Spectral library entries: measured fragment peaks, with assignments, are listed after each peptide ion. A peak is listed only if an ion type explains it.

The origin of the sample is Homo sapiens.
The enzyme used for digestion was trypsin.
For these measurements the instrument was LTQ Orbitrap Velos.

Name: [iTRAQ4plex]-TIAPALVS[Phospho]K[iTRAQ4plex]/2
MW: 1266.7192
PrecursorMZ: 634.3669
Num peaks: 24
141.102 10 internal AP-CO
145.108 51 intact tag
169.097 27 internal AP
218.162 46 a1
240.134 9 internal APA
246.157 100 b1
282.182 22 internal IAP
291.215 67 y1
331.246 14 a2
341.230 7 b2-H2O
353.220 5 internal IAPA
359.241 50 b2
360.237 35 y2-H3PO4
402.283 13 a3
412.267 3 b3-H2O
430.279 50 b3
459.305 79 y3-H3PO4
540.254 4 y3-NH3
572.390 55 y4-H3PO4
585.377 3 parent-H3PO4++
598.370 10 b5
643.426 31 y5-H3PO4
740.479 96 y6-H3PO4
811.517 22 y7-H3PO4
Est. probability: 99%

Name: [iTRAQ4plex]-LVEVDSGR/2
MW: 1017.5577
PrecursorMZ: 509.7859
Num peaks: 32
112.087 8 imm R-NH3
145.062 2 internal SG
145.108 41 intact tag
157.108 3 y1-H2O
158.092 32 y1-NH3
175.119 45 y1
201.124 7 internal VE-CO
203.066 2 internal DS
211.108 3 internal VE-H2O
214.130 3 y2-H2O
215.114 11 y2-NH3
229.118 13 internal VE
230.199 14 a1
232.141 8 y2
258.194 24 b1
301.163 4 y3-H2O
302.147 11 y3-NH3
319.173 100 y3
326.134 5 internal EVD-H2O
344.145 3 internal EVD
357.262 7 b2
417.173 6 y4-NH3
434.199 7 y4
458.310 2 a3
486.306 19 b3
516.242 3 y5-NH3
533.268 18 y5
585.374 3 b4
644.299 4 y6-H2O
662.310 15 y6
700.399 4 b5
761.379 24 y7
Est. probability: 99%